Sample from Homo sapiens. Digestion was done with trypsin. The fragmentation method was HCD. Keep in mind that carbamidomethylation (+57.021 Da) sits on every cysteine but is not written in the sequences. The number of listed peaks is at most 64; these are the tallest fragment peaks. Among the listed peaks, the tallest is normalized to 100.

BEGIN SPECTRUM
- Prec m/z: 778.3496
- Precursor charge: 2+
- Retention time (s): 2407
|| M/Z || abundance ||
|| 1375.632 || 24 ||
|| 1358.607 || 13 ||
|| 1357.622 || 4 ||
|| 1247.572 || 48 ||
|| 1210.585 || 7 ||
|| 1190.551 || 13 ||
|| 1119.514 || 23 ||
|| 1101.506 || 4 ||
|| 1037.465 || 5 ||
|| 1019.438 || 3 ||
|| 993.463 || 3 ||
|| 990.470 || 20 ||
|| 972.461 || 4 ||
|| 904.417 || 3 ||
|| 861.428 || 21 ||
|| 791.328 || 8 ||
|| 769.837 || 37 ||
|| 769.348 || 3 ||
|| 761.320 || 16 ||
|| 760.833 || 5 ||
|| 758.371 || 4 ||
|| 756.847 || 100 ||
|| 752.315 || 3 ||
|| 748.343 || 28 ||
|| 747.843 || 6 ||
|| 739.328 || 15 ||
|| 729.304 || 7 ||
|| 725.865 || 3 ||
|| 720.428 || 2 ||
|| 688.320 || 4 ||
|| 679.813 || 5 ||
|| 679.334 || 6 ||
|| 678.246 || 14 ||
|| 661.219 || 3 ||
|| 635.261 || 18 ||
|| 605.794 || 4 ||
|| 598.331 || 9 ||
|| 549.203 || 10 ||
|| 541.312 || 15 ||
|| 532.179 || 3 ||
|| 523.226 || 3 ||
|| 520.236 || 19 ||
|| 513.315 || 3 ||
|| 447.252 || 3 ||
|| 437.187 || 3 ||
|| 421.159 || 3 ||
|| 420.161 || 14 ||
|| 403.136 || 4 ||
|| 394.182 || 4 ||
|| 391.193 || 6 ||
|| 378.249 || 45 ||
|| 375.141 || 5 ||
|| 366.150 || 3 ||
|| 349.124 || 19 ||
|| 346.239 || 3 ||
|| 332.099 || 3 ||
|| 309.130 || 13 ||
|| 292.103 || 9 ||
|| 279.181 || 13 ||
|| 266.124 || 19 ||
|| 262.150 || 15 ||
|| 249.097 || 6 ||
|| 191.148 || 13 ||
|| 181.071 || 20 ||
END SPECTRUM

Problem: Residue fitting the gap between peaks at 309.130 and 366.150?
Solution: The match is glycine (G): gap 57.020, residue mass 57.021.

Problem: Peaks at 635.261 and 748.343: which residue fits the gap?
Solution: With a residue mass of 113.084, leucine or isoleucine (L/I) matches the gap of 113.082.

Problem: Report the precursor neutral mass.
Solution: By the relation M = (m/z − 1.00728) × 2, M is 1554.685 Da.

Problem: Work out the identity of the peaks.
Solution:
- y2 +SR, 262.150
- y3 +E, 391.193
- y4 +E, 520.236
- y5 +D, 635.261
- y6 +L, 748.343
- y7 +L, 861.428
- y8 +E, 990.470
- y9 +E, 1119.514
- y10 +A, 1190.551
- y11 +G, 1247.572
- y12 +Q, 1375.632
- y12++, 688.320
- b1 +(+43.01)-H, 181.071
- b2 +Q, 309.130
- b3 +G, 366.150
- b4 +A, 437.187
- y8-H2O, 972.461
- y9-H2O, 1101.506
- y12-H2O, 1357.622
- y12-NH3, 1358.607
- b2-NH3, 292.103
- b3-NH3, 349.124
- b4-NH3, 420.161
- b5-NH3, 549.203
- b6-NH3, 678.246
- b7-NH3, 791.328
- b8-NH3, 904.417
- b9-NH3, 1019.438
- p-H2O++, 769.348
- p-NH3++, 769.837

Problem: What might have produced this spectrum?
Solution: (+43.01)-HQGAEELLDEESR
Confidence in the match: almost certain, 99%

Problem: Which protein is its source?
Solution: Coiled-coil domain-containing protein 93 (CCDC93, Q567U6), residues 185 to 197.

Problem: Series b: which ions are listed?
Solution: b1, b2, b3 and b4.

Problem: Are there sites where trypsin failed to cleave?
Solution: No.